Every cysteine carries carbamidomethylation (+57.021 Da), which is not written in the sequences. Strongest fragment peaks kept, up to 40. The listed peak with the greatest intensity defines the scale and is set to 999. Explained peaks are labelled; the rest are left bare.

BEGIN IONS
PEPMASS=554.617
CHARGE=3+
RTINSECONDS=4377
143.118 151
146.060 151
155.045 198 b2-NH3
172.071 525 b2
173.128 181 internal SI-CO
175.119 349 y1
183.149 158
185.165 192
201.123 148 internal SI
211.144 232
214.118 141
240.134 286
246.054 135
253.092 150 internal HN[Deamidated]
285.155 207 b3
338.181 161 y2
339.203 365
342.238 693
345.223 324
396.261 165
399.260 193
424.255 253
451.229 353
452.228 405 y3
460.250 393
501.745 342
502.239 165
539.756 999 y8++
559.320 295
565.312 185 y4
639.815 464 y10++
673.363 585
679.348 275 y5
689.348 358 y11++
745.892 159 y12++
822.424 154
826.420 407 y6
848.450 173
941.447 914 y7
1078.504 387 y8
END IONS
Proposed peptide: GNLVSIHN[Deamidated]FNINYR, 0.99
Theoretical neutral mass: 1660.8322 Da | Share of listed intensity explained: 52% | Protein match: Bone marrow proteoglycan (PRG2, P13727) | Organism: Homo sapiens | Measured neutral mass: 1660.829 Da

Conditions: Sample source (organism): Homo sapiens. Experimental condition: strain: NB4; material: cells; medium: RPMI-1640; method: label-free nanoLC-MS/MS, Q Exactive, Top10 HCD. The digestion used trypsin. Fragmentation was carried out by HCD.